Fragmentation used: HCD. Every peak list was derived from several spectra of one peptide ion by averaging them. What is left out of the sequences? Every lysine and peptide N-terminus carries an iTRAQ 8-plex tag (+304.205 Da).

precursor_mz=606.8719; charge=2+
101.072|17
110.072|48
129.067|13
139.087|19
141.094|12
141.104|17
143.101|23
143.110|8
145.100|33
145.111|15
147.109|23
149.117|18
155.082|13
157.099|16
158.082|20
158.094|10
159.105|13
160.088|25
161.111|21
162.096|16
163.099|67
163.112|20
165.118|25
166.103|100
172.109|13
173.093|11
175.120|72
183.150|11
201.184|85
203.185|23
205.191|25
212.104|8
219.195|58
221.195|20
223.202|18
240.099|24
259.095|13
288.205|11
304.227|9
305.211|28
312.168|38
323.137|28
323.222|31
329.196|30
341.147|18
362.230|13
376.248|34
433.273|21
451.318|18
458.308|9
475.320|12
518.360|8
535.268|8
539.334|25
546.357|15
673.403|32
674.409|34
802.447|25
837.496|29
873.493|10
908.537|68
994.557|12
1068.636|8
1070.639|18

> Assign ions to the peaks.
y1: 175.120
y3: 329.196
y5: 539.334
y8: 837.496
b1: 376.248
b2: 433.273
b3: 546.357
b4: 674.409
y1-NH3: 158.094
y3-NH3: 312.168
a3: 518.360
immonium Q: 101.072
cleaved tag: 305.211

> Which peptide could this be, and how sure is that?
AGIQPIPGR [99%]

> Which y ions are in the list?
y1, y3, y5 and y8.

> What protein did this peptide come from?
C4-dicarboxylic acid transporter DauA (dauA, P0AFR2), residues 537 to 545.

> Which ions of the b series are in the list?
b1, b2, b3 and b4.

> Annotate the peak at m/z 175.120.
The signal at m/z 175.120 is annotated y1: the last residue (R), charge 1+.